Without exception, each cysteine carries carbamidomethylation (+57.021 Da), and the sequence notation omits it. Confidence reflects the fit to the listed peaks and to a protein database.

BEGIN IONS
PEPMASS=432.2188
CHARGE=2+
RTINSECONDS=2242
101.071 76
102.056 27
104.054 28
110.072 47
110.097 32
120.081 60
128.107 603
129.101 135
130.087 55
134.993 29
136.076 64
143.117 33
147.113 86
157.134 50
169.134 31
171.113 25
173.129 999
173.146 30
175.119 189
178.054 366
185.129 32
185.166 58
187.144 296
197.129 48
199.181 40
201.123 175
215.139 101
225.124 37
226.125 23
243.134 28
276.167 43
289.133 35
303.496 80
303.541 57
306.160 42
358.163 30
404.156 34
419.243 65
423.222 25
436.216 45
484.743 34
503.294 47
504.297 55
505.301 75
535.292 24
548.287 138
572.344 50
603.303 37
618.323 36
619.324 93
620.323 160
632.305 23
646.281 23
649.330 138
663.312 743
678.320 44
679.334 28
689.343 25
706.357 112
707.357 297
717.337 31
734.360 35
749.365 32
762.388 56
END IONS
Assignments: {"102.06": "Imm-E", "104.05": "Imm-M", "173.13": "a2", "175.12": "y1", "201.12": "b2", "289.13": "y2-NH3", "306.16": "y2", "358.16": "int. DEL", "419.24": "y3", "548.29": "y4", "646.28": "y5-NH3", "663.31": "y5", "762.39": "y6"}
ID: TVDELMR
Certainty: very strong
Not ruled out: -
Elemental formula: C35H62N10O13S | Mass error: +1.4 ppm | Share of listed intensity explained: 39% | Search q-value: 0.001 | Neutral mass: 862.423 Da | Residues the ladder does not order: none

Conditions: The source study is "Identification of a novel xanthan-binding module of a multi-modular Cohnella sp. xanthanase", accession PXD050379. Taxon: Cohnella sp. Culture supernatants in LDS buffer, short NuPAGE run, in-gel trypsin digestion; nanoLC C18 110 min gradient on Q Exactive HF-X, positive DDA HCD; MaxQuant LFQ. The digestion used trypsin. The technique used to fragment the peptides was HCD.